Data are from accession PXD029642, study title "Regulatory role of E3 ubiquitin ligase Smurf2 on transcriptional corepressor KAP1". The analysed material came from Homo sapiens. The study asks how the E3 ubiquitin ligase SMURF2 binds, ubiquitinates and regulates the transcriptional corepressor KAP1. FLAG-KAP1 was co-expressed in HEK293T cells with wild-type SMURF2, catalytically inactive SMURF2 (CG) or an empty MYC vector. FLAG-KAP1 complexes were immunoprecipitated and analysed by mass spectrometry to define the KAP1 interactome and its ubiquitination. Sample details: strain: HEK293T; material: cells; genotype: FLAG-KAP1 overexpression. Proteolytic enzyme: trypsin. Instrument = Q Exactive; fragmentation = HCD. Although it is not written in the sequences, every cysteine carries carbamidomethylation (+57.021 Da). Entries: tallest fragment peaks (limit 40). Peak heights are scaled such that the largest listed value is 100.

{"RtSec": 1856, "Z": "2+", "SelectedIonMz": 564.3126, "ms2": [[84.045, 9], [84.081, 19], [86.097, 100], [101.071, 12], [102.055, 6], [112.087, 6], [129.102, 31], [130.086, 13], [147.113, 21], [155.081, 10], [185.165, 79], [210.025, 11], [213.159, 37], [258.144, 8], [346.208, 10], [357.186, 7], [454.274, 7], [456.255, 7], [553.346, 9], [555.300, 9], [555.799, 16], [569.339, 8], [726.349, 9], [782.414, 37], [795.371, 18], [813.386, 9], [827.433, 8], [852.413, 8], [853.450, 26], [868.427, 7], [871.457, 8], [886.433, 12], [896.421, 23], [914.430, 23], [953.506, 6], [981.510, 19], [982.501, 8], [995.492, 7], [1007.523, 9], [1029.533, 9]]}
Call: (fo)-GRVLVNDAQK
ID confidence: weak
Next best: none found
Observed mass: 1126.611 Da
Fragment matches:
m/z 84.05: imm. Q-NH3
m/z 84.08: imm. K-NH3
m/z 86.10: imm. L/I
m/z 101.07: imm. Q
m/z 112.09: imm. R-NH3
m/z 129.10: y1-H2O
m/z 130.09: y1-NH3
m/z 147.11: y1
m/z 185.17: int(VL-CO)
m/z 213.16: int(VL)
m/z 258.14: y2-NH3
m/z 346.21: y3
m/z 454.27: b4
m/z 553.35: b5
m/z 555.30: prec-H2O++
m/z 555.80: prec-NH3++
m/z 782.41: b7
m/z 853.45: b8
m/z 981.51: b9